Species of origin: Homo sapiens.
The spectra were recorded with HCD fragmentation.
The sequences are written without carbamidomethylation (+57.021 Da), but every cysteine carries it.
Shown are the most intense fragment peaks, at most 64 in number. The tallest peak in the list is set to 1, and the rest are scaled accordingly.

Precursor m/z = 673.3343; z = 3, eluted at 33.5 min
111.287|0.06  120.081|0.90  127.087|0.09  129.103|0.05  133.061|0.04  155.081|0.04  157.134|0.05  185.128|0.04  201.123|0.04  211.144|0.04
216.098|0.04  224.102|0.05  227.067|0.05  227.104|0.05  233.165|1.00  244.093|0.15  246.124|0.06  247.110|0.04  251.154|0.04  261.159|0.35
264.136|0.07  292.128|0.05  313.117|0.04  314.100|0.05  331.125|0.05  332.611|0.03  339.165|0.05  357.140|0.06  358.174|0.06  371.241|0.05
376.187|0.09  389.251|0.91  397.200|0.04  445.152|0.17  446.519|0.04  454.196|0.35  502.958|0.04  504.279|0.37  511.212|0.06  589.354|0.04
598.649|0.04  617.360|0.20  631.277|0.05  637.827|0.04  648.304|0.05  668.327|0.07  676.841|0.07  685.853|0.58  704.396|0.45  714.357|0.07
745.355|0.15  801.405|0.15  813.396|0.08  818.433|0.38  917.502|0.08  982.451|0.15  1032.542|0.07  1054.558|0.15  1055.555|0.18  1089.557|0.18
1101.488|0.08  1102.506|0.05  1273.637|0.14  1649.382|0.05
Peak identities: 1032.542 y9, 685.853 y13(2+), 261.159 b2, 376.187 b3, 648.304 b6, 745.355 b7, 1101.488 b11, 813.396 y16-NH3(2+), 358.174 b3-H2O, 631.277 b6-NH3, 233.165 a2, 313.117 internal-DQS-H2O, 331.125 internal-DQS, 339.165 internal-SGPP, 357.140 internal-PSGD, 454.196 internal-PPSGD, 120.081 imm F
Best candidate: FLDQSGPPSGDVN[+0.9840]SLDKKL
Match probability: 0.90
Modified residues: deamidation on N13
Calculated monoisotopic mass: 2017.0004 Da
Cleavages seen: 6 of 18
Source protein: A-kinase anchor protein 13 (AKAP13, Q12802)
Residues: 118-136
Species: Homo sapiens
Observed mass: 2016.981 Da